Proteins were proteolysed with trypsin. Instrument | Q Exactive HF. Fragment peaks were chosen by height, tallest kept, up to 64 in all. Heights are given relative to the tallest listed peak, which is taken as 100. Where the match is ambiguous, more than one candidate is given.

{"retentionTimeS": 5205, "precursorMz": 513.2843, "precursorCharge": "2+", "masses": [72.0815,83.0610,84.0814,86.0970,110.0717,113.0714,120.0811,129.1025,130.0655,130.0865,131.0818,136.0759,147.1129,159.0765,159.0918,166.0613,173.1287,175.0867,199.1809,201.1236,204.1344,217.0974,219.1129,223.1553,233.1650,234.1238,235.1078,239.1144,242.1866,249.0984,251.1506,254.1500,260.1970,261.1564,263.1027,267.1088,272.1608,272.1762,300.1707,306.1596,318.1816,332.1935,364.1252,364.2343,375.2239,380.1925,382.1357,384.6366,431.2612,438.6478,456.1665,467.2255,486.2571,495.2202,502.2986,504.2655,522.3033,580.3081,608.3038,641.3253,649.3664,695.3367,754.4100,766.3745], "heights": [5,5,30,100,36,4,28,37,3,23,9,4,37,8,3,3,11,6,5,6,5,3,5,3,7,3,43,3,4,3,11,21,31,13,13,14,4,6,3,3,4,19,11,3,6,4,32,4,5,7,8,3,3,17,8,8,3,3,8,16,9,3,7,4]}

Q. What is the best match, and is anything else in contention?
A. ASLLHEDLK [firm, 99%]

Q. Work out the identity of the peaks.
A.
84.0814,imm(K-NH3)
86.0970,imm(L/I)
110.0717,imm(H)
129.1025,y1-H2O
130.0865,y1-NH3
131.0818,a2
147.1129,y1
159.0765,b2
173.1287,int SL-CO
201.1236,int SL
223.1553,int LH-CO
239.1144,int HE-CO
242.1866,y2-H2O
249.0984,int HE-H2O
251.1506,int LH
254.1500,b3-H2O
260.1970,y2
267.1088,int HE
272.1608,b3
364.1252,int HED-H2O
364.2343,int LLH
375.2239,y3
380.1925,int LHE
382.1357,int HED
486.2571,y4-H2O
495.2202,int LHED
504.2655,y4
522.3033,b5
641.3253,y5
754.4100,y6
766.3745,b7

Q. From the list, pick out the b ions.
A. b2, b3, b5 and b7.

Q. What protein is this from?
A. Small ribosomal subunit protein uS3 (rpsC, P66552), residues 29 to 37.

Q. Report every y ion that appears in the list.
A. y1, y2, y3, y4, y5 and y6.